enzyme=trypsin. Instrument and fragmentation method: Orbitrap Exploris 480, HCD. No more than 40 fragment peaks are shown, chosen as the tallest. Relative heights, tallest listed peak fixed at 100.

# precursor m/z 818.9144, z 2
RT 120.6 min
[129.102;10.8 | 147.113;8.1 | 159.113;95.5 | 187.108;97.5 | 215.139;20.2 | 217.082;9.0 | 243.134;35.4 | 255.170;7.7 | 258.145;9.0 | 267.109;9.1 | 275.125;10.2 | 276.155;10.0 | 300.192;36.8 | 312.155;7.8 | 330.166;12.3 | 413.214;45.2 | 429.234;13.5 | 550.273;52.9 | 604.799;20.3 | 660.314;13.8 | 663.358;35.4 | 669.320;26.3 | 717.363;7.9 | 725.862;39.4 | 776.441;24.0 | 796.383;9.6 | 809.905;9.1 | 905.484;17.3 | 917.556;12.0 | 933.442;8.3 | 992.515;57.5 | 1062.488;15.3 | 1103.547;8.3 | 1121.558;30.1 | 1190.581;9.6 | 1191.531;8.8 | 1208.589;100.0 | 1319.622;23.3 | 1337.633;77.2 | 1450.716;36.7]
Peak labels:
- 147.113: y1
- 276.155: y2
- 413.214: y3
- 550.273: y4
- 663.358: y5
- 776.441: y6
- 905.484: y7
- 992.515: y8
- 1121.558: y9
- 1208.589: y10
- 604.799: y10++
- 1337.633: y11
- 669.320: y11++
- 1450.716: y12
- 725.862: y12++
- 187.108: b2
- 300.192: b3
- 429.234: b4
- 129.102: y1-H2O
- 258.145: y2-H2O
- 1103.547: y9-H2O
- 1190.581: y10-H2O
- 1319.622: y11-H2O
- 660.314: y11-H2O++
- 159.113: a2
- 809.905: precursor-H2O++
- 215.139: int. IE-CO
- 217.082: int. ES
- 243.134: int. IE
- 267.109: int. HE
- 275.125: int. HH
- 312.155: int. IES-H2O
- 330.166: int. IES
Sequences that fit:
1) SVIESESEILHHEK [99%]
PTMs: none
Elemental formula: C70H113N19O26
Calculated monoisotopic mass: 1635.8104 Da
Precursor error: +2.3 ppm
Matched intensity: 94%
Cleavages seen: 12 of 13
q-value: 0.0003
Termini: one end was not made by the enzyme